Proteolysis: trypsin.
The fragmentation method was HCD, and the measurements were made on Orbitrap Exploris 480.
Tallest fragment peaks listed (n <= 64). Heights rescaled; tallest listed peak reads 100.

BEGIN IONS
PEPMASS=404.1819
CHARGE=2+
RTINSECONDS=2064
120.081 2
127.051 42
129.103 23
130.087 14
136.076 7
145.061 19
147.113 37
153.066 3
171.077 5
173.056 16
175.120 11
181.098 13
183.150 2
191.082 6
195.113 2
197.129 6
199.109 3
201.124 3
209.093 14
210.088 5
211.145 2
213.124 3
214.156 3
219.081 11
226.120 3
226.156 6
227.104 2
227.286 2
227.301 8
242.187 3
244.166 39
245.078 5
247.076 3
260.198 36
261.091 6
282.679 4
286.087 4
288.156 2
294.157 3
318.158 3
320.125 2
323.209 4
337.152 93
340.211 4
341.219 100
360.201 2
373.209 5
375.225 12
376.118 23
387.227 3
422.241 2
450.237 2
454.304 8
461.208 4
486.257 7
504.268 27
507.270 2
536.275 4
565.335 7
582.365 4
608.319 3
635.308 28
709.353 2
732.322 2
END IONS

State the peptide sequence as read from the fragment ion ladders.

The precursor sits at m/z 404.1819 with charge 2+, so the neutral mass is 806.349 Da.

With water plus a proton (19.018) as the starting point, the y ladder from the C-terminus reads:
y1 147.113: +128.095 = K
y2 260.198: +113.085 = L/I
y3 375.225: +115.027 = D
y4 504.268: +129.043 = E
y5 635.308: +131.040 = M
Between the last y ion and the whole peptide (MH+): 172.05 = a gap that fits D + G (order open)

Partial sequence: {172.05}MEDLK. I and L are not distinguished.

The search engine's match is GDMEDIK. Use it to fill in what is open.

The gap of 172.05 is GD, calculated 172.048.
Its calculated mass is 806.348 Da, and the precursor gives 806.349.

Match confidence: 98%
Peak assignments:
129.103 y1-H2O
130.087 y1-NH3
145.061 a2
147.113 y1
173.056 b2
242.187 y2-H2O
260.198 y2
286.087 b3-H2O
318.158 y5(2+)
375.225 y3
376.118 int DME
486.257 y4-H2O
504.268 y4
635.308 y5
732.322 y6-H2O